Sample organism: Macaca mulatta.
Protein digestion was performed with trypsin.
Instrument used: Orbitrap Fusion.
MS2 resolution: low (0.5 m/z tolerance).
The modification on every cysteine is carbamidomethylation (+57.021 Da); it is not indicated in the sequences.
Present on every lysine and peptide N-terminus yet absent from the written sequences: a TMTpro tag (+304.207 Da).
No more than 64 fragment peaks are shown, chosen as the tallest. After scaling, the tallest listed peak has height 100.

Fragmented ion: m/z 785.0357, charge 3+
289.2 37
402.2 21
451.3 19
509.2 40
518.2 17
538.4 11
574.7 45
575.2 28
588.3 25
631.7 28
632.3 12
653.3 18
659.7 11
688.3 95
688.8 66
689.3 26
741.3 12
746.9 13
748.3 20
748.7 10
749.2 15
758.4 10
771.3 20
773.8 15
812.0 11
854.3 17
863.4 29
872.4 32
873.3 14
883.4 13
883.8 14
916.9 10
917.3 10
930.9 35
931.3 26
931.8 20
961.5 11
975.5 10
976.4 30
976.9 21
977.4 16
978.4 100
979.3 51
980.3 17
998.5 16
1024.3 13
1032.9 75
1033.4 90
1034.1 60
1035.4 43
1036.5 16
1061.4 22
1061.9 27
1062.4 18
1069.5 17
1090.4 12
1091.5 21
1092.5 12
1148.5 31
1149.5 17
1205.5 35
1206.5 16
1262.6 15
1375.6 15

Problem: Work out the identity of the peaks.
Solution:
| m/z | ion |
|---|---|
| 289.2 | y3 |
| 402.2 | y4 |
| 588.3 | y5 |
| 748.3 | y6 |
| 863.4 | y7 |
| 978.4 | y8 |
| 1091.5 | y9 |
| 1205.5 | y10 |
| 659.7 | y11²⁺ |
| 741.3 | y12²⁺ |
| 771.3 | b4 |
| 872.4 | b5 |
| 1035.4 | b6 |
| 1148.5 | b7 |
| 574.7 | b7²⁺ |
| 1262.6 | b8 |
| 631.7 | b8²⁺ |
| 1375.6 | b9 |
| 688.3 | b9²⁺ |
| 883.8 | b12²⁺ |
| 976.4 | b13²⁺ |
| 1033.4 | b14²⁺ |
| 1061.9 | b15²⁺ |
| 1090.4 | b16²⁺ |
| 854.3 | b5-H2O |
| 979.3 | y8 13C |
| 1036.5 | b6 13C |
| 1092.5 | y9 13C |
| 1149.5 | b7 13C |
| 1206.5 | y10 13C |

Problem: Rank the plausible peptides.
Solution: DMGYTYLNIDDCWIGGR
Assignment confidence: 99%

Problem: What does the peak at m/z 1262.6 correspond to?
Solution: Peak at m/z 1262.6, assigned b8: the first 8 residues (DMGYTYLN), charge 1+.

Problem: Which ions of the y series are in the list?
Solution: y3, y4, y5, y6, y7, y8, y9, y10, y11 and y12.